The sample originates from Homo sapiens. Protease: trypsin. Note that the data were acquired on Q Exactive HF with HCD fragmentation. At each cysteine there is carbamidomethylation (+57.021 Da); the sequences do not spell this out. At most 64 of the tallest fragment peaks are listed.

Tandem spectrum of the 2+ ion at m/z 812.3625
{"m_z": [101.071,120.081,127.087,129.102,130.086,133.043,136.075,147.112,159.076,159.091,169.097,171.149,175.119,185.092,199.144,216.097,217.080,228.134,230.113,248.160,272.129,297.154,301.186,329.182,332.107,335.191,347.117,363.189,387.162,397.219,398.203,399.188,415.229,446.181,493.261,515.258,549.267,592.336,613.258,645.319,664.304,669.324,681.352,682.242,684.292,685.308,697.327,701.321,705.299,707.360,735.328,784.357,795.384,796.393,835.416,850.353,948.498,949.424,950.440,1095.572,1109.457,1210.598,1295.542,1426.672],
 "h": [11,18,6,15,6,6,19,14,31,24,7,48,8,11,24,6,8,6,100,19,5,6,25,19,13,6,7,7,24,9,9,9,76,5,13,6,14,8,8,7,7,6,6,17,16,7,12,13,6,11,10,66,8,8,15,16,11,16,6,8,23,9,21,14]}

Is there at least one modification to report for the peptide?
Nope.

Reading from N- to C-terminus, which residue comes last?
Lysine [K].

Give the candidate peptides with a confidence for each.
TGAVWCVDADWDTK (almost certain, 99%)

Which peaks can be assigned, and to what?
147.112: y1+, 248.160: y2+, 363.189: y3+, 549.267: y4+, 735.328: y6+, 850.353: y7+, 949.424: y8+, 1109.457: y9+, 1295.542: y10+, 159.076: b2+, 230.113: b3+, 329.182: b4+, 515.258: b5+, 129.102: y1-H2O+, 130.086: y1-NH3+, 301.186: a4+, 228.134: int GAV, 133.043: immonium C(cam), 159.091: immonium W

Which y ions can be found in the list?
y1, y2, y3, y4, y6, y7, y8, y9 and y10.

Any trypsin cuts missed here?
Missed sites: 0.

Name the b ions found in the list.
b2, b3, b4 and b5.